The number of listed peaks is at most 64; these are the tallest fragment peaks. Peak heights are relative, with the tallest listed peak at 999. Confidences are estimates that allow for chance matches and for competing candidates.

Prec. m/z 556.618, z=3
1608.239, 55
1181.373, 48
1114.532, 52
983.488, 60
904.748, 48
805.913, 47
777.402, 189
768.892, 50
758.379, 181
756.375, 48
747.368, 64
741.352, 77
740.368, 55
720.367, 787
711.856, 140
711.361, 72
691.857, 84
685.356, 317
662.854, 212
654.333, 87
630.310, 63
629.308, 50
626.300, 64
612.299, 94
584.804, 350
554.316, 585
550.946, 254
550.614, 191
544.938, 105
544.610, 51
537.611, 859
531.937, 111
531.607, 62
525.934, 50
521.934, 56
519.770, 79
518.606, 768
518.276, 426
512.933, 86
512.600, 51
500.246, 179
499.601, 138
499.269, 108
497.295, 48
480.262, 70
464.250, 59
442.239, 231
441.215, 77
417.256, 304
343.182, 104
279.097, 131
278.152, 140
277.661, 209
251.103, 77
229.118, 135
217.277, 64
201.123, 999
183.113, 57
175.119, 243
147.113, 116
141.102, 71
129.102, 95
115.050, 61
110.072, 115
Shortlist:
  DLDRPGSK[+114.0429]MHK[+114.0429]R [high, 90%]
Chemical formula: C67H114N26O22S
Monoisotopic mass: 1666.8322 Da
Share of listed intensity explained: 64%
From protein: 60s ribosomal protein l3 (A0A0F7SSD0)
Observed mass: 1666.832 Da
Stretches of unproven order: P5-S7
Peaks accounted for:
mz,ion
110.07,H immonium
175.12,y1
201.12,a2
229.12,b2
277.66,y3++
343.18,y4++
417.26,y2
442.24,y9+++
464.25,y5++
500.25,b4
518.28,y11+++
518.61,y11+++ iso1
550.61,p-H2O+++
550.95,p-NH3+++
554.32,y3
584.80,y8++
626.30,b10++
662.85,y9++
685.36,y4
711.36,y10-H2O++
711.86,y10-NH3++
720.37,y10++
741.35,b7
747.37,b11++
983.49,b8
1114.53,b9

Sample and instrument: Sample: Phaffia rhodozyma. Proteins were digested with trypsin. The mass spectrometer used was Q Exactive HF-X, with HCD as the fragmentation method.